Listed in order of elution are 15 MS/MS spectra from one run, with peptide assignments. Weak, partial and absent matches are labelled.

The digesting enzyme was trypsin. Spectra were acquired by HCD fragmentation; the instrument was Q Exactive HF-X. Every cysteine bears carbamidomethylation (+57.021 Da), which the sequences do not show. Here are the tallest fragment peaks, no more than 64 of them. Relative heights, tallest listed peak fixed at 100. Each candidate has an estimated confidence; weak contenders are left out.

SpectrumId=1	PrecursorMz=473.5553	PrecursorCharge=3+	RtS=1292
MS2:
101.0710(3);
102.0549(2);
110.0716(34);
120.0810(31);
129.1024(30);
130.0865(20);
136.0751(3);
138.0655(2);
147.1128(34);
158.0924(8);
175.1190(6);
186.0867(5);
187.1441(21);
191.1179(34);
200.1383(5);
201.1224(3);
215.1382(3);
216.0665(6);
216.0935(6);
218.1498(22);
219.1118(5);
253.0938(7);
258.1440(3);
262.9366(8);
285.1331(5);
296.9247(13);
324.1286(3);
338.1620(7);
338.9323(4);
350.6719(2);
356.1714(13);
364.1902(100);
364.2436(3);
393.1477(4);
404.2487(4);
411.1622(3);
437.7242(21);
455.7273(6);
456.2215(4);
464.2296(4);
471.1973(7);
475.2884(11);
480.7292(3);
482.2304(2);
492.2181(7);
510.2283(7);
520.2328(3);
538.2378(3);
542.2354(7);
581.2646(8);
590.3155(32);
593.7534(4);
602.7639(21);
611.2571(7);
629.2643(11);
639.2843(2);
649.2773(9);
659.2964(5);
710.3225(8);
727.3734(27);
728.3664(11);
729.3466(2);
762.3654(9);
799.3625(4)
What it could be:
* TLEDRDNEAAER (likely)
Peak annotations:
y1: 175.1190
y8^2+: 480.7292
y9^2+: 538.2378
y10^2+: 602.7639
y11^2+: 659.2964
b2: 215.1382
y1-17: 158.0924
y10-18^2+: 593.7534
a2: 187.1441
Imm-E: 102.0549
Likely also present: AFHDASVAK [z=2] - y1 147.1128, y2 218.1498, b2 219.1118, b3 356.1714, y4 404.2487, b4 471.1973, y5 475.2884, b5 542.2354, y6 590.3155, b6 629.2643, y7 727.3734

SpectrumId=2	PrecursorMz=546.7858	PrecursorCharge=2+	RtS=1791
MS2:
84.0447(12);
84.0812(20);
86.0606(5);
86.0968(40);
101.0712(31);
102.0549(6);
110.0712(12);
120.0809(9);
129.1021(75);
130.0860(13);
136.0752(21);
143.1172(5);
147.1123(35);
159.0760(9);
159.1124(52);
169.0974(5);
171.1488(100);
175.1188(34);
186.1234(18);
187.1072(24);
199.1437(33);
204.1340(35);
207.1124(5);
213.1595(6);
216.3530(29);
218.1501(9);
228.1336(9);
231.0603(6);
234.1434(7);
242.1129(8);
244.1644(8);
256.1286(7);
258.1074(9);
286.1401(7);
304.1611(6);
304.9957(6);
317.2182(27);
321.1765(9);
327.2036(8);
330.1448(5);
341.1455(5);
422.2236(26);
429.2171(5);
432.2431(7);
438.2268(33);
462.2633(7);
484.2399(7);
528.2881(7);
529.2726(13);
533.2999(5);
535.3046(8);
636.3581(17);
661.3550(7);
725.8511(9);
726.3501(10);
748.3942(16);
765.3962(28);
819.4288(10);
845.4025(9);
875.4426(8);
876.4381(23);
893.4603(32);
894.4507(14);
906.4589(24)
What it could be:
* SVSASQASLSR (near certain)
Peak annotations:
y1: 175.1188
y4: 462.2633
y5: 533.2999
y6: 661.3550
y7: 748.3942
y8: 819.4288
y9: 906.4589
b2: 187.1072
b2-18: 169.0974
b3-18: 256.1286
a2: 159.1124
Imm-Q-17: 84.0447
Imm-L/I: 86.0968
Imm-Q: 101.0712

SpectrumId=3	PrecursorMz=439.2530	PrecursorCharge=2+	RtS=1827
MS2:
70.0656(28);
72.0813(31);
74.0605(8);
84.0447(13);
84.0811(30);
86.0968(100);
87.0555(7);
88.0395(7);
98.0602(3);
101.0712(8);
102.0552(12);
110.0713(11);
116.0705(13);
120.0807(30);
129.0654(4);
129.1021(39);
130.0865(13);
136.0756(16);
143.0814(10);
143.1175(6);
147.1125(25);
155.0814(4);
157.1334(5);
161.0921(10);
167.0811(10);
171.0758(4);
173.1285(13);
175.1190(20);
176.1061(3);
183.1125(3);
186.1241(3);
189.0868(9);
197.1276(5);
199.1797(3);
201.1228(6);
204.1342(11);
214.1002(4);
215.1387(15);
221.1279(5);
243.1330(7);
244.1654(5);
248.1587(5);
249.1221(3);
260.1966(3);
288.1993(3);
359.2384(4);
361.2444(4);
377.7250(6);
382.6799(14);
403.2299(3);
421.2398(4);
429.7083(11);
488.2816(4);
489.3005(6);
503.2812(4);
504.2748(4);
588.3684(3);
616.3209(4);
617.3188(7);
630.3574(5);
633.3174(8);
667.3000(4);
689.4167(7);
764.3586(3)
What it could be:
* STTVQLTK (very likely)
Peak annotations:
y1: 147.1125
y2: 248.1587
y3: 361.2444
y4: 489.3005
y5: 588.3684
y6: 689.4167
b2: 189.0868
y1-18: 129.1021
y1-17: 130.0865
b2-18: 171.0758
a2: 161.0921
Imm-V: 72.0813
Imm-T: 74.0605
Imm-Q-17: 84.0447
Imm-K-17: 84.0811
Imm-L/I: 86.0968
Imm-Q: 101.0712

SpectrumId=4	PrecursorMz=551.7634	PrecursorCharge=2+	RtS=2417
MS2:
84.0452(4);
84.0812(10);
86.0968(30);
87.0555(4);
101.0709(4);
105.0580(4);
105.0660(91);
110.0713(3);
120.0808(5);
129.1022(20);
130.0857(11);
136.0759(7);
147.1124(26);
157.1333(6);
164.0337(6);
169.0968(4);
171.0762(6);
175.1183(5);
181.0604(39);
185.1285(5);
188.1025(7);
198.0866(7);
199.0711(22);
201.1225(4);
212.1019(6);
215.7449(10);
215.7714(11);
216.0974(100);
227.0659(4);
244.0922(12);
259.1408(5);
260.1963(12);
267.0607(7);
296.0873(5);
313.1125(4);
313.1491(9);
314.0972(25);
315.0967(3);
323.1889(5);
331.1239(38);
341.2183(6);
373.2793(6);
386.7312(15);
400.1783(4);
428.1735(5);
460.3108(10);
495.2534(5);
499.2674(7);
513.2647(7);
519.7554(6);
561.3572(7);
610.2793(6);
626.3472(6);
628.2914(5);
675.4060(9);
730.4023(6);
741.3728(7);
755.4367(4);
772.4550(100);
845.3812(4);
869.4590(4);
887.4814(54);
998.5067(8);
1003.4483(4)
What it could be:
* VSATYSDGFR (long shot)
Peak annotations:
y1: 175.1183
y7: 845.3812
y9: 1003.4483
b2-18: 169.0968
Imm-F: 120.0808
Imm-Y: 136.0759

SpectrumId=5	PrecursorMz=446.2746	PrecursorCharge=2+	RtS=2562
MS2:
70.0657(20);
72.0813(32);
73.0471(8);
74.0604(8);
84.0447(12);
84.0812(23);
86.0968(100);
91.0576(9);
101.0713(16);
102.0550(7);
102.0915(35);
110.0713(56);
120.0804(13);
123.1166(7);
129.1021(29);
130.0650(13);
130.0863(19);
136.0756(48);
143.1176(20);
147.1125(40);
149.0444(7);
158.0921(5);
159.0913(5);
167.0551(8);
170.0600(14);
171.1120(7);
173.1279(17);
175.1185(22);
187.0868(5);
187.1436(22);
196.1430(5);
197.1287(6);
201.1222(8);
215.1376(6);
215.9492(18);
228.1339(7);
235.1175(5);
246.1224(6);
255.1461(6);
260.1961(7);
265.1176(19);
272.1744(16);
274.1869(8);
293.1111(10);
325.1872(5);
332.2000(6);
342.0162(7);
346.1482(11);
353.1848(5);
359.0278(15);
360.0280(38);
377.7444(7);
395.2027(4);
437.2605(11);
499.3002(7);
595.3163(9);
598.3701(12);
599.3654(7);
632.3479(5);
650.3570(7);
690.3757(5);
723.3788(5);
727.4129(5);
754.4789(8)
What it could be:
* HPNIIGLK (long shot)
Peak annotations:
y1: 147.1125
y2: 260.1961
y7: 754.4789
y7^2+: 377.7444
b2: 235.1175
b6: 632.3479
y1-18: 129.1021
y1-17: 130.0863
int. PNI: 325.1872
Imm-P: 70.0657
Imm-K-17: 84.0812
Imm-L/I: 86.0968
Imm-H: 110.0713

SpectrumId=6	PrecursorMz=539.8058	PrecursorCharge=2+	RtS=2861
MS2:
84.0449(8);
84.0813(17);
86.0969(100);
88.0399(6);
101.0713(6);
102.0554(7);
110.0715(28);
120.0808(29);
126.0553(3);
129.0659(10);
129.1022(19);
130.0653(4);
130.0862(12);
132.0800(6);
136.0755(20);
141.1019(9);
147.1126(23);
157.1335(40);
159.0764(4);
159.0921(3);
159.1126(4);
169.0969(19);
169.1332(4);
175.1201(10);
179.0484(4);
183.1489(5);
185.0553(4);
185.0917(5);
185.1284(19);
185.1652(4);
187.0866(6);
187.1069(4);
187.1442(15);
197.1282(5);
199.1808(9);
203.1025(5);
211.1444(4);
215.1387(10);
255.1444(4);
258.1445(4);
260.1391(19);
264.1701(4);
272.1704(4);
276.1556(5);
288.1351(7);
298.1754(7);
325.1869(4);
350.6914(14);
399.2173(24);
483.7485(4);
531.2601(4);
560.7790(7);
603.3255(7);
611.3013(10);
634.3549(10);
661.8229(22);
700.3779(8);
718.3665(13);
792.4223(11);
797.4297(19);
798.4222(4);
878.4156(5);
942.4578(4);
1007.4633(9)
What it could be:
* APLPPPAYPR (very likely)
Peak annotations:
y1: 175.1201
y2: 272.1704
y5: 603.3255
y6: 700.3779
y6^2+: 350.6914
y7: 797.4297
y7^2+: 399.2173
b2: 169.0969
y2-17: 255.1444
b3-18: 264.1701
a2: 141.1019
Imm-L/I: 86.0969
Imm-Y: 136.0755

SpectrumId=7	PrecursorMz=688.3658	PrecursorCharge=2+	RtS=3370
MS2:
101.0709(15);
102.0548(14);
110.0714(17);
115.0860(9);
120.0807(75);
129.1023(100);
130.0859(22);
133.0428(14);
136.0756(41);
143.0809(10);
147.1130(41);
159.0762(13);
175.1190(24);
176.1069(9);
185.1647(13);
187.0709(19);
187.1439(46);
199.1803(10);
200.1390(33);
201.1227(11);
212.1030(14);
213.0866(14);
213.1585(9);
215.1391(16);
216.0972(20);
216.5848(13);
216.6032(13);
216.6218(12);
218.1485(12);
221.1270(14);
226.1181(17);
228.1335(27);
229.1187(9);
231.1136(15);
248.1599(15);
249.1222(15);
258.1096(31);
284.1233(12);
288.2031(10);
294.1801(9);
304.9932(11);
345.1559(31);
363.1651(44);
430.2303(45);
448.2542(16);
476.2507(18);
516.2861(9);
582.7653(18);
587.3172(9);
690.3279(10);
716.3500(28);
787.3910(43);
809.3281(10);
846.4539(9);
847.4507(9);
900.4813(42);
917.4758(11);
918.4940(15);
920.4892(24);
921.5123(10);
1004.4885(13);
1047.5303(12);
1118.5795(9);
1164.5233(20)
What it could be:
* FTNIIATANPDAK (near certain)
Peak annotations:
y1: 147.1130
y2: 218.1485
y4: 430.2303
y7: 716.3500
y8: 787.3910
y9: 900.4813
b2: 249.1222
b3: 363.1651
b4: 476.2507
y1-18: 129.1023
y1-17: 130.0859
y2-18: 200.1390
y2-17: 201.1227
b2-18: 231.1136
b3-18: 345.1559
a2: 221.1270
a4: 448.2542
int. PDA: 284.1233
Imm-F: 120.0807

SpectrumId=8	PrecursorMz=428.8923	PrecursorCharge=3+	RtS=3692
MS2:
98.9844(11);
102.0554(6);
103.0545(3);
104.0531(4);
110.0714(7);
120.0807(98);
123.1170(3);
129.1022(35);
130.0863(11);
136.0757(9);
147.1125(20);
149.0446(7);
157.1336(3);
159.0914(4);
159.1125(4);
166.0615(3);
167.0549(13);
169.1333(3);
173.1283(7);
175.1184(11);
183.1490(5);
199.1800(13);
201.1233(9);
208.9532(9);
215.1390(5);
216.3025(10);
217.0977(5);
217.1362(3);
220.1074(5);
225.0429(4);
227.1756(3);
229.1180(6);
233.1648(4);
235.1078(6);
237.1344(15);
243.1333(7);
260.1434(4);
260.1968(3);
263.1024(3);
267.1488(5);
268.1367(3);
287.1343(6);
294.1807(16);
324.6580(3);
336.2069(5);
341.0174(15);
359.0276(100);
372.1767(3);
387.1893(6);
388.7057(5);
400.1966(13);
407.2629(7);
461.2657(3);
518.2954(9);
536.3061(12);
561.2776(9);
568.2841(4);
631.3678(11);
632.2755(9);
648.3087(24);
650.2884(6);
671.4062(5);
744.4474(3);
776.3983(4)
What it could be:
* VHYYSVELFK (near certain)
Peak annotations:
y1: 147.1125
y2: 294.1807
y3: 407.2629
y4: 536.3061
b2: 237.1344
b3: 400.1966
b5: 650.2884
y1-18: 129.1022
y1-17: 130.0863
y4-18: 518.2954
y4-17^2+: 260.1434
b5-18: 632.2755
Imm-E: 102.0554
Imm-H: 110.0714
Imm-F: 120.0807
Imm-Y: 136.0757

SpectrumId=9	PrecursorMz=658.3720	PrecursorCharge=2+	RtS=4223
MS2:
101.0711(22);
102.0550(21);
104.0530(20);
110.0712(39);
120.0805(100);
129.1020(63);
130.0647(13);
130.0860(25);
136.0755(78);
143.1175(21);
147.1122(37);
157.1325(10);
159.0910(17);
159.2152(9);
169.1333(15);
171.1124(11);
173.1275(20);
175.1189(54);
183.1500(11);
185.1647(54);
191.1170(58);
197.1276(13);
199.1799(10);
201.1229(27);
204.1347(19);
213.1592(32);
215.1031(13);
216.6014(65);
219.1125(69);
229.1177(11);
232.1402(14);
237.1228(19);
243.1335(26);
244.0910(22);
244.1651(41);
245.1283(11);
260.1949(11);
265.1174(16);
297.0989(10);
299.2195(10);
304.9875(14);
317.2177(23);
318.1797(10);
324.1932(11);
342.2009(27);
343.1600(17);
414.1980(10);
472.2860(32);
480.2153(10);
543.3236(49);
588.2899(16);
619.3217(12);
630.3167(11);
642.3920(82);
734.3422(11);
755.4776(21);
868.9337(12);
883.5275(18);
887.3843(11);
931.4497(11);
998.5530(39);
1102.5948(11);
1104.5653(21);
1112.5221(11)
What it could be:
* AFVDQIVAPSIR (near certain)
Peak annotations:
y1: 175.1189
y4: 472.2860
y5: 543.3236
y6: 642.3920
y7: 755.4776
y8: 883.5275
y9: 998.5530
b2: 219.1125
b3: 318.1797
a2: 191.1170
int. VDQ: 343.1600
Imm-Q: 101.0711
Imm-F: 120.0805

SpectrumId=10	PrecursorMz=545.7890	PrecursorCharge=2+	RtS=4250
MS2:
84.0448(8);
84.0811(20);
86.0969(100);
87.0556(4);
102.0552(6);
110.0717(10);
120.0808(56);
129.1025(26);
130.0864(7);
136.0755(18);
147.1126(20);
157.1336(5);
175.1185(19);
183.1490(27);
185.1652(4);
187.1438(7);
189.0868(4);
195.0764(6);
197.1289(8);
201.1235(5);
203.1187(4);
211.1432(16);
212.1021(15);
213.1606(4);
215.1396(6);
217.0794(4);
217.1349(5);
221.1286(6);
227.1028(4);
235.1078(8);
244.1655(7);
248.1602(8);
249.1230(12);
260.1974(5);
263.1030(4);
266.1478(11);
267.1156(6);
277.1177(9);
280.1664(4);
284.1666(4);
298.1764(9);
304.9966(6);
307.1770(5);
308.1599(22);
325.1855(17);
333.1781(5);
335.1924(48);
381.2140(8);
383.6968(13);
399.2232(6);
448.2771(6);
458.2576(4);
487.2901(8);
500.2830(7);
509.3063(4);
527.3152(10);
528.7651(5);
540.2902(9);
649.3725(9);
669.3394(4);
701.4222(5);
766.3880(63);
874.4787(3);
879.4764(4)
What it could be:
* NPLPEFFAR (likely)
Peak annotations:
y1: 175.1185
y4: 540.2902
y5: 669.3394
y6: 766.3880
y6^2+: 383.6968
y7: 879.4764
b2: 212.1021
b3: 325.1855
b2-17: 195.0764
b3-18: 307.1770
b3-17: 308.1599
a1: 87.0556
int. PL-28: 183.1490
int. PL: 211.1432
int. PE: 227.1028
int. EF-28: 249.1230
int. EF: 277.1177
Imm-E-18: 84.0448
Imm-L/I: 86.0969
Imm-E: 102.0552
Imm-F: 120.0808

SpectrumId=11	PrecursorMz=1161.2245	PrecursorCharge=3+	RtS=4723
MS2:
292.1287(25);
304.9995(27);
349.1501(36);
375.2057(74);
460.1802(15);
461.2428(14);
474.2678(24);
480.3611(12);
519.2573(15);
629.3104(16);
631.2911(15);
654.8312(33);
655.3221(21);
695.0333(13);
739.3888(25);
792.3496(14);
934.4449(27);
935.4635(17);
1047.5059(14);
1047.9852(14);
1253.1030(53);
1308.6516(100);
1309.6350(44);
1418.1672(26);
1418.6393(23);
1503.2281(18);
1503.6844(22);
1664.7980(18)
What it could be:
* GQYQGLSQDPNSLSNLDQDLPNNMIHQVPMK (very likely)
Peak annotations:
y3: 375.2057
y4: 474.2678
y6: 739.3888
y11: 1308.6516
y11^2+: 654.8312
y18^2+: 1047.5059
y22^2+: 1253.1030
y25^2+: 1418.1672
y27^2+: 1503.2281
b3: 349.1501
b4-17: 460.1802
b6-18: 629.3104
int. QY: 292.1287

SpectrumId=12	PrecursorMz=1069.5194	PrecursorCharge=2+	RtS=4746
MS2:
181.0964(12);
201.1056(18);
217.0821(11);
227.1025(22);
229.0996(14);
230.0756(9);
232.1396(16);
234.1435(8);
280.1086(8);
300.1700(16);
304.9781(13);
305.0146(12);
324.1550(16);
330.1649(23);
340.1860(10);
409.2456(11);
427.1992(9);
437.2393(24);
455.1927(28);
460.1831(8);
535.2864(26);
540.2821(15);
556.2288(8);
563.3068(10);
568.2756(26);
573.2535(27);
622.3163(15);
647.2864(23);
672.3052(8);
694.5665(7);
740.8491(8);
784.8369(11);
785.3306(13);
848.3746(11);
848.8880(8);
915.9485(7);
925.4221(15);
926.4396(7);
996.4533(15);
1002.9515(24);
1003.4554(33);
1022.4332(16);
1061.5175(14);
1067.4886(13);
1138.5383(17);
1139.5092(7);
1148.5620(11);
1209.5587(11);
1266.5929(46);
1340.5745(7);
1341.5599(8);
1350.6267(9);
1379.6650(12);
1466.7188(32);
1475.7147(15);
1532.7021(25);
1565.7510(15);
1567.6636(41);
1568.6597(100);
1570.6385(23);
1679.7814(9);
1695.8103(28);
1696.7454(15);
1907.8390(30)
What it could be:
* TDLIPTFTNLSSDEQDSVR (likely)
Peak annotations:
y7: 848.3746
y9: 1022.4332
y10^2+: 568.2756
y12: 1350.6267
y15: 1695.8103
b2: 217.0821
b3: 330.1649

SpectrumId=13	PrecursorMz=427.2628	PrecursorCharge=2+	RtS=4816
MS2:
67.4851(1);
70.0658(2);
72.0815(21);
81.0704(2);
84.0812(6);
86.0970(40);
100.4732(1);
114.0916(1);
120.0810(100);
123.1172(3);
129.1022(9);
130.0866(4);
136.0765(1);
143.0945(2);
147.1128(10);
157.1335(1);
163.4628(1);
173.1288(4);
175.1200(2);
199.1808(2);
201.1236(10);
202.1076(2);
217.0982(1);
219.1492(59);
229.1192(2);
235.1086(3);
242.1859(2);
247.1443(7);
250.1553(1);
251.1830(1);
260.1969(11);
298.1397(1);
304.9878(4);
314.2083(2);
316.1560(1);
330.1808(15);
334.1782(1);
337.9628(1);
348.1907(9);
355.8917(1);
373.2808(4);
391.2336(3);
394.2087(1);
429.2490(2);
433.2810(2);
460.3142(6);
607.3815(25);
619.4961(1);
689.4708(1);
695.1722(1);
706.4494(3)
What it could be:
* FVFSLLK (very likely)
Peak annotations:
y1: 147.1128
y2: 260.1969
y3: 373.2808
y4: 460.3142
y5: 607.3815
y6: 706.4494
b2: 247.1443
b3: 394.2087
y1-18: 129.1022
y1-17: 130.0866
y2-18: 242.1859
a2: 219.1492
int. SL-28: 173.1288
int. SL: 201.1236
int. FS-18: 217.0982
int. FS: 235.1086
int. SLL: 314.2083
int. FSL-18: 330.1808
int. VFS: 334.1782
int. FSL: 348.1907
Imm-V: 72.0815
Imm-K-17: 84.0812
Imm-L/I: 86.0970
Imm-F: 120.0810

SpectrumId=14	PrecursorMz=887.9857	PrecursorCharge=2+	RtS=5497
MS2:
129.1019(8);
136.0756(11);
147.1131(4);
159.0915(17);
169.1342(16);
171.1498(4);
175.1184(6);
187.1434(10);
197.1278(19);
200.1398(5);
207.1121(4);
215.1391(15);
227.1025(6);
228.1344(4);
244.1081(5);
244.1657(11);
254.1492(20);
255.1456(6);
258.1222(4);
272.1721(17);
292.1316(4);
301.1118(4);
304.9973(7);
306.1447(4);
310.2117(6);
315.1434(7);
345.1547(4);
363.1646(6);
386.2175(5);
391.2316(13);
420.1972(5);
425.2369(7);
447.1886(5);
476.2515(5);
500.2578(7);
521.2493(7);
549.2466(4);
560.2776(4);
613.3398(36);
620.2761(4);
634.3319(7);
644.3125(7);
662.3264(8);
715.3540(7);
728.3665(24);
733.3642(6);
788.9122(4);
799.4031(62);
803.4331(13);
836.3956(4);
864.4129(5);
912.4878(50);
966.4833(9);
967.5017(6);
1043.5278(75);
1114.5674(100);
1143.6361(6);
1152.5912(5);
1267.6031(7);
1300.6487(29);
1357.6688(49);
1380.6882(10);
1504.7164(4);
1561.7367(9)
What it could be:
* VVPVLDSVYPFSDLPK (very likely)
Peak annotations:
y1: 147.1131
y2: 244.1657
y7: 803.4331
y8: 966.4833
y10: 1152.5912
y11: 1267.6031
y12: 1380.6882
y14^2+: 788.9122
y1-18: 129.1019
a2: 171.1498
Imm-Y: 136.0756

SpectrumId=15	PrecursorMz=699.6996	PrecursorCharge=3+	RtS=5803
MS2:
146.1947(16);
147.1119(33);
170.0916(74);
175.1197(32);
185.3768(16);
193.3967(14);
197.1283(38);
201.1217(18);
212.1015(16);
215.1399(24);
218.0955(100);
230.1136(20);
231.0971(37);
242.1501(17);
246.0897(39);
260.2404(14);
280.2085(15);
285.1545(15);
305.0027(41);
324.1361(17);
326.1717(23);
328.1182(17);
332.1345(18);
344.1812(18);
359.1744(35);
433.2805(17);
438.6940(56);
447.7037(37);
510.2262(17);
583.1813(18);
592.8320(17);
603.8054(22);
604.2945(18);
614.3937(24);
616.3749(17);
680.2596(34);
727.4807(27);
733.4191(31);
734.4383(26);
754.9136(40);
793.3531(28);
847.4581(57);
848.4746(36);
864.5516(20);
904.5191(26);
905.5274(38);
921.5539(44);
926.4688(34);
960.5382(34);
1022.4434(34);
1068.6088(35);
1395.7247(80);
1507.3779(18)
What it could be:
* NMLTELPDDFGHLVNLLR (near certain)
Peak annotations:
y1: 175.1197
y5: 614.3937
y6: 727.4807
y7: 864.5516
y8: 921.5539
y12: 1395.7247
y13^2+: 754.9136
b2: 246.0897
b3: 359.1744
y8-17: 904.5191
a2: 218.0955
int. LPD: 326.1717
int. LTE: 344.1812